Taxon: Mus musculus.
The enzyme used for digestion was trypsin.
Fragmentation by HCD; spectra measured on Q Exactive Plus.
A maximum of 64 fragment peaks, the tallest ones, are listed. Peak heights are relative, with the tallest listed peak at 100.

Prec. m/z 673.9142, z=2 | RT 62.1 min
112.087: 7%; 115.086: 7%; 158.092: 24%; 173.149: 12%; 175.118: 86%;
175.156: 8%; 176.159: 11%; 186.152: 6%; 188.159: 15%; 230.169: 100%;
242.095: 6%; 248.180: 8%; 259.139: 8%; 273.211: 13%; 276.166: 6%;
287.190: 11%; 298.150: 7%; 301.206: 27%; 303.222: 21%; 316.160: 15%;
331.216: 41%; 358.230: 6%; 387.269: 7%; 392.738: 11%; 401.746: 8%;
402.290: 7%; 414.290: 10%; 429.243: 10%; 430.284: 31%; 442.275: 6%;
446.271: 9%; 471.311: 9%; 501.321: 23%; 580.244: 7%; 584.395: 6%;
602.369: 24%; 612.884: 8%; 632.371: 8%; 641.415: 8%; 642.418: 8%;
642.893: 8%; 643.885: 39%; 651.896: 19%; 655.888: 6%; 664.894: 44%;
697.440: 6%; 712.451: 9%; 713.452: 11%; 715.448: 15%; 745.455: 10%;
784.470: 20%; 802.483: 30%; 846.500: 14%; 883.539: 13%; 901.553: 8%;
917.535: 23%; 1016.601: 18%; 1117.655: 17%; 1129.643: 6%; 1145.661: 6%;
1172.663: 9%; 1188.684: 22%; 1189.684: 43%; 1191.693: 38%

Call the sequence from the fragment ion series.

The precursor sits at m/z 673.9142 with charge 2+, so the neutral mass is 1345.814 Da.

The y series is read from the C-terminus and starts from water plus a proton (19.018):
y1 175.118: +156.100 = R
y2 276.166: +101.048 = T
y4 446.271: +170.105 = a gap (could be A + V, or G + L/I, in either order)
y6 632.371: +186.100 = a gap (could be S + V, in either order)
y7 745.455: +113.084 = L/I
y8 846.500: +101.045 = T
y9 917.535: +71.035 = A
y10 1016.601: +99.066 = V
Gap from the last y ion to MH+: 330.22 = T with the terminal +229.16

From the N-terminus, the b series, with one proton (1.007) as its origin:
b1 331.216: +330.209 = T with the terminal +229.16
b2 430.284: +99.068 = V
b3 501.321: +71.037 = A
b4 602.369: +101.048 = T
b5 715.448: +113.079 = L/I
b6 802.483: +87.035 = S
b7 901.553: +99.070 = V

These singly charged ions give only part of the sequence: [+229.1629]-TVATLSV[gap 170.105]TR. Each L may be isoleucine.

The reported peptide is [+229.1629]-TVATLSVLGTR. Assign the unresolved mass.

Gap 170.105 -> LG (170.106)
Calculated mass 1345.813 Da; observed 1345.814 Da.

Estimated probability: 99%
What each peak is:
immonium R-NH3	112.087
y1-NH3	158.092
y1	175.118
cleaved tag	230.169
y2-NH3	259.139
y2	276.166
a1	303.222
y3-NH3	316.160
b1	331.216
a2	402.290
y4-NH3	429.243
b2	430.284
y4	446.271
b3	501.321
b4	602.369
y6	632.371
b5-H2O	697.440
b5	715.448
y7	745.455
b6-H2O	784.470
b6	802.483
y8	846.500
b7-H2O	883.539
b7	901.553
y9	917.535
y10	1016.601